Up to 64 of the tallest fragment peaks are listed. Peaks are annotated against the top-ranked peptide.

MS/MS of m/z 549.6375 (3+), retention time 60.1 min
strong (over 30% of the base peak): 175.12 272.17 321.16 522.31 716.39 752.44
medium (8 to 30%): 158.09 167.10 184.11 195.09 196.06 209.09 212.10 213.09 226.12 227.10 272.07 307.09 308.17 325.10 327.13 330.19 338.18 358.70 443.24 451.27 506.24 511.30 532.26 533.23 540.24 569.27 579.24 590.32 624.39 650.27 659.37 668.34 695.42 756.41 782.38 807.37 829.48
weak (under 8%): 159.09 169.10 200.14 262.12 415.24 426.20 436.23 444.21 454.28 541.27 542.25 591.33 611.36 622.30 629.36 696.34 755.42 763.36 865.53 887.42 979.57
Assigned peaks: 454.28 = y3 +H(+57.02)LK, 511.30 = y4 +G, 624.39 = y5 +I, 695.42 = y6 +A, 752.44 = y7 +G, 865.53 = y8 +L, 979.57 = y9 +N, 569.27 = b5, 668.34 = b6 +V, 782.38 = b7 +N, 226.12 = b2-NH3, 436.23 = b4-H2O, 541.27 = a5
Suggested sequence: NKPNDVNLGAIGH(+57.02)LK
Confidence: 65%
Alternatives: NKPNDVNLGAIGHLK(+57.02) 10%
Localization is not certain.
Measured neutral mass: 1645.891 Da

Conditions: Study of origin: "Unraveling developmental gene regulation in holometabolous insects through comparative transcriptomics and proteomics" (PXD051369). Sample: Bombyx mori. Conditions of this sample: material: whole animal; time: egg, freshly laid (white); stage: egg. Digestion: trypsin. Instrument used: Orbitrap Exploris 480. Fragmentation used: HCD.